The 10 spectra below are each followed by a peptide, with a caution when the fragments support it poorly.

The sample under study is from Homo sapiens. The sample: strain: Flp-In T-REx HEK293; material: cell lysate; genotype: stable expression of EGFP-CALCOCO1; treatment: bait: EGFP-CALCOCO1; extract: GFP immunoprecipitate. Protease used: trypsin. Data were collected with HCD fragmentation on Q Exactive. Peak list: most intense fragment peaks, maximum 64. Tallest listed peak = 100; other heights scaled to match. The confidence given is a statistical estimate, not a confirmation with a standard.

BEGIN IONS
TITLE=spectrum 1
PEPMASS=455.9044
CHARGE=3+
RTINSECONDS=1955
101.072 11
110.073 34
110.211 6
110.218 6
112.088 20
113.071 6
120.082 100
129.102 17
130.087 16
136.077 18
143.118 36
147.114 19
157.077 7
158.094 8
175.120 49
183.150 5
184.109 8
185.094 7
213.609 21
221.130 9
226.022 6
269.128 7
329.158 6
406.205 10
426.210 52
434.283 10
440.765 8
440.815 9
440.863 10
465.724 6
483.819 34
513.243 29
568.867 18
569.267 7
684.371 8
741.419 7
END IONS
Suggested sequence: unknown
Precursor neutral mass: 1364.691 Da

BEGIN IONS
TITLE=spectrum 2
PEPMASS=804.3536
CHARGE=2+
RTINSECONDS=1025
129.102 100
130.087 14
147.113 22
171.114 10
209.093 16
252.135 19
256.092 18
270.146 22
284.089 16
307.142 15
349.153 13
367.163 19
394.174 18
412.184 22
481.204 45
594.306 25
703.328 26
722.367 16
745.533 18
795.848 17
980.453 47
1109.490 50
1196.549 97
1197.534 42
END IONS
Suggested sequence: none found
Precursor neutral mass: 1606.693 Da

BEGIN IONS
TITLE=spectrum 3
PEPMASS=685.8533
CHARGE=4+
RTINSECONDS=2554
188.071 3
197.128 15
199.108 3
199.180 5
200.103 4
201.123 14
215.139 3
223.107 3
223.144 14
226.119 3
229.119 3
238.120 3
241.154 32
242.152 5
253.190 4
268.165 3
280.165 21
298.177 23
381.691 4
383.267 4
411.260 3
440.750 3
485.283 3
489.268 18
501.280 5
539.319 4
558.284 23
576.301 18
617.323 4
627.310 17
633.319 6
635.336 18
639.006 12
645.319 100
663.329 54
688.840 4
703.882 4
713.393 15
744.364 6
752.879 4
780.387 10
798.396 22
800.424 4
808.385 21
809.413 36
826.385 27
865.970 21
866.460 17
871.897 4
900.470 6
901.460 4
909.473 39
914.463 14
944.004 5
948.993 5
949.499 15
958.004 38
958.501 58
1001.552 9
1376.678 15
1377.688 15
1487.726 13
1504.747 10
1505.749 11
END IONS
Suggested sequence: not identified
Precursor neutral mass: 2739.384 Da

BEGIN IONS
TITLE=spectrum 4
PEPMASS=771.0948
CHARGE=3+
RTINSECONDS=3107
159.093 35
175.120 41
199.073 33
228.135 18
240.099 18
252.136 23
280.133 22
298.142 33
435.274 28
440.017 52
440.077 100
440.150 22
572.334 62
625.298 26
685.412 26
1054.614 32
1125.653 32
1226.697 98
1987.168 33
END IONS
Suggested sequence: no confident match
Precursor neutral mass: 2310.263 Da

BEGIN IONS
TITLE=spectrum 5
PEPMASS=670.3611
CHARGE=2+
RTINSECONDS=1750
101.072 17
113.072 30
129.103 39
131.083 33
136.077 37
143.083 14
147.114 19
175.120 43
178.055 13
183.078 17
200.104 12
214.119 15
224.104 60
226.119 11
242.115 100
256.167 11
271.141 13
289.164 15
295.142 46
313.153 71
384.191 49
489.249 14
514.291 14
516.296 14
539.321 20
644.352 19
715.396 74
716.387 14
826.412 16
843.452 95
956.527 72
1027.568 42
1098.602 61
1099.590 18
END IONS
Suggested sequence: not identified
Precursor neutral mass: 1338.708 Da

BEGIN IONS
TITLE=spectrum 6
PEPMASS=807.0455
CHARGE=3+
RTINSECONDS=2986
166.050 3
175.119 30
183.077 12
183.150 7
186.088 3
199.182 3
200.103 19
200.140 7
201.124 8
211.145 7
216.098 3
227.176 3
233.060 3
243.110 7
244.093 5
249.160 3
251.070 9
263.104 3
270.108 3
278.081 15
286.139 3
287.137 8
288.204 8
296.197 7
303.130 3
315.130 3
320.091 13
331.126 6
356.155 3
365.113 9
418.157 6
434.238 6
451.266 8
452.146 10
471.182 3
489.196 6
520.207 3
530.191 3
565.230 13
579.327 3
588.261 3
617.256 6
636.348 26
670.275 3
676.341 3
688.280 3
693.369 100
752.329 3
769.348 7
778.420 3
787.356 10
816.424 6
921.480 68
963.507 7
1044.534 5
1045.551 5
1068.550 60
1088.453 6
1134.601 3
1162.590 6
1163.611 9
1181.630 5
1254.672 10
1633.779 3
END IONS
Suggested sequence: no reliable match
Precursor neutral mass: 2418.115 Da

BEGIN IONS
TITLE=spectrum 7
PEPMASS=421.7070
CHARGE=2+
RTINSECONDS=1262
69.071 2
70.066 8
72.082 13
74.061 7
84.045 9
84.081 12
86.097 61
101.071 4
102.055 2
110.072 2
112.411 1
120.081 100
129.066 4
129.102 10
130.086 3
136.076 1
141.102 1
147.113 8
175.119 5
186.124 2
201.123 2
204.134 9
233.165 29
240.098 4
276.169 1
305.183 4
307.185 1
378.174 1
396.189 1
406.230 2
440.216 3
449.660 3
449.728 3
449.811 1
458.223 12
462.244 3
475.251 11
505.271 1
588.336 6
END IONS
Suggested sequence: unidentified
Precursor neutral mass: 841.399 Da

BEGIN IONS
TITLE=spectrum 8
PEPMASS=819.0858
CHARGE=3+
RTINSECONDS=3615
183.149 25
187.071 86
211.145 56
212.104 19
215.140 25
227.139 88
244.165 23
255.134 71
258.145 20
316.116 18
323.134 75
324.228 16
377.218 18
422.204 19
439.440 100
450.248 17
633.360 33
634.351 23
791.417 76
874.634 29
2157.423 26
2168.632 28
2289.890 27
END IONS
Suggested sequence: unidentified
Precursor neutral mass: 2454.236 Da

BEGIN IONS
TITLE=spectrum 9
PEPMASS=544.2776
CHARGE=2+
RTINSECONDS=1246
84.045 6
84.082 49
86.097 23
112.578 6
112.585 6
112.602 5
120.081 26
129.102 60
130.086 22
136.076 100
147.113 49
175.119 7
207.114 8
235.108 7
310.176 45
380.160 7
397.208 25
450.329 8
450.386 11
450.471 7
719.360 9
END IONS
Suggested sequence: no reliable match
Precursor neutral mass: 1086.541 Da

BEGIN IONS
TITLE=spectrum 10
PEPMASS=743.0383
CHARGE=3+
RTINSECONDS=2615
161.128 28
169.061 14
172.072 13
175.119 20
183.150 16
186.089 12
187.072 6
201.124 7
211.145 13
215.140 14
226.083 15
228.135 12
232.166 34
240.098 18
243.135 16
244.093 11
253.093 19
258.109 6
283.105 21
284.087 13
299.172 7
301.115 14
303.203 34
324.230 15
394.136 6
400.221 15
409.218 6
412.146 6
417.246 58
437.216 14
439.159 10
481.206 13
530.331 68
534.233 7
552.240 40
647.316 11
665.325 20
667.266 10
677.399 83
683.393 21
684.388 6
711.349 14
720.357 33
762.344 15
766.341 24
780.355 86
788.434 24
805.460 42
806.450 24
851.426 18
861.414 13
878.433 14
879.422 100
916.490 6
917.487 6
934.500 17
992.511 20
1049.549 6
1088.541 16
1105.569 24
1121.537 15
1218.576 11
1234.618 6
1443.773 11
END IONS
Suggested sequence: unidentified
Precursor neutral mass: 2226.093 Da